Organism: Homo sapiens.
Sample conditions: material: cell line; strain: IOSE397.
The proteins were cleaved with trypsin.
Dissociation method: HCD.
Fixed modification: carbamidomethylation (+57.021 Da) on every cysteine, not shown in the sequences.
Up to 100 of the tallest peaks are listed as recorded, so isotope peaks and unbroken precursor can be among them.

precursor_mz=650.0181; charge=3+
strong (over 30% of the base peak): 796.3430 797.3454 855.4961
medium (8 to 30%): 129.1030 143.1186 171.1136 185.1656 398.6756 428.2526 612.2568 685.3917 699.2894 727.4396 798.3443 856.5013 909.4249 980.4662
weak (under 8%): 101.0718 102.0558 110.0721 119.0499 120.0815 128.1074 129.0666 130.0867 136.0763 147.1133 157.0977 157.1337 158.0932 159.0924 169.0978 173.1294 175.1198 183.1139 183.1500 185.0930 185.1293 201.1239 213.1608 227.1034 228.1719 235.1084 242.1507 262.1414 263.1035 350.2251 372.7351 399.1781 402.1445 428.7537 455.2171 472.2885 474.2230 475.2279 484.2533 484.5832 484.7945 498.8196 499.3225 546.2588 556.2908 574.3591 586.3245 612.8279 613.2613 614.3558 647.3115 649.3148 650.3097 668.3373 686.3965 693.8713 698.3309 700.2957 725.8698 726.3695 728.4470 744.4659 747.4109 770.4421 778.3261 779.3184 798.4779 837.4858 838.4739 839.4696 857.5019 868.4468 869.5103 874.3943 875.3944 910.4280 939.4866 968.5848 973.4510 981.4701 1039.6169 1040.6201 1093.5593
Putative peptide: AVVKTDIQIALPSGCYGR
Match probability: 99%
PTMs: only the fixed ones
Explained intensity: 69%
Cleavages seen: 11 of 17
Protein: Deoxyuridine 5'-triphosphate nucleotidohydrolase, mitochondrial (DUT, P33316)
Location: 152-169
Observed mass: 1947.032 Da
Residues whose order the peaks leave open: A1-V2, V3-T5, G14-G17
Peak identities:
| m/z | ion |
|---|---|
| 175.1198 | y1 |
| 612.2568 | y5 |
| 699.2894 | y6 |
| 796.3430 | y7 |
| 398.6756 | y7 2+ |
| 909.4249 | y8 |
| 455.2171 | y8 2+ |
| 980.4662 | y9 |
| 1093.5593 | y10 |
| 171.1136 | b2 |
| 499.3225 | b5 |
| 614.3558 | b6 |
| 727.4396 | b7 |
| 855.4961 | b8 |
| 428.2526 | b8 2+ |
| 968.5848 | b9 |
| 484.7945 | b9 2+ |
| 1039.6169 | b10 |
| 158.0932 | y1-NH3 |
| 778.3261 | y7-H2O |
| 779.3184 | y7-NH3 |
| 837.4858 | b8-H2O |
| 838.4739 | b8-NH3 |
| 143.1186 | a2 |
| 157.0977 | internal PS-CO |
| 157.1337 | internal IA-CO |
| 185.0930 | internal PS |
| 185.1293 | internal IA |
| 228.1719 | internal VK |
| 242.1507 | internal IQ |
| 402.1445 | internal PSGC |
| 101.0718 | imm. Q |
| 136.0763 | imm. Y |
| 399.1781 | y7 2+ isotope |
| 428.7537 | b8 2+ isotope |
| 613.2613 | y5 isotope |
| 700.2957 | y6 isotope |
| 728.4470 | b7 isotope |
| 797.3454 | y7 isotope |
| 798.3443 | y7 2nd isotope |
| 839.4696 | b8-NH3 isotope |
| 856.5013 | b8 isotope |
| 857.5019 | b8 2nd isotope |
| 910.4280 | y8 isotope |
| 981.4701 | y9 isotope |
| 1040.6201 | b10 isotope |